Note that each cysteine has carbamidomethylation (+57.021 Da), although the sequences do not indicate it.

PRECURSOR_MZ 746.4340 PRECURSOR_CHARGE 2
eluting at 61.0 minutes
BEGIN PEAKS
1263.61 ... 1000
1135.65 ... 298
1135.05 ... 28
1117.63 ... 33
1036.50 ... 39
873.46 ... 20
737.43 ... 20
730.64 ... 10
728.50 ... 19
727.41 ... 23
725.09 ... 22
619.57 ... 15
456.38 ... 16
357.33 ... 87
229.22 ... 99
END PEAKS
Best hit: ALLAGATFQYVKPL - highly likely, 90%
Elemental formula: C72H114N16O18
Error: +2.5 ppm
Explained intensity: 95%
Cleavages seen: 4 of 13
Cleavage: one end was not made by the enzyme
Assignments:
- 229.22: y2
- 357.33: y3
- 456.38: y4
- 619.57: y5
- 727.41: b8-H2O
- 737.43: precursor-H2O++
- 873.46: b9
- 1036.50: b10
- 1117.63: b11-H2O
- 1135.65: b11
- 1263.61: b12

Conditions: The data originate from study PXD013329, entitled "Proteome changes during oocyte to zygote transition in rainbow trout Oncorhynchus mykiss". Sample: Oncorhynchus mykiss. Eggs bead-pulverized in 1% SDS; 100 µg protein run briefly into SDS-PAGE, lanes cut, reduced, alkylated, trypsin in-gel digested; nanoLC C18 60 min gradient, Orbitrap top-4 data-dependent acquisition. The sample: material: egg; extract: 1% SDS lysate, in-gel trypsin digest. Proteolytic enzyme: trypsin. Mass spectrometer: LTQ Orbitrap Elite. Fragmentation method: CID. Fragment tolerance: 0.5 m/z.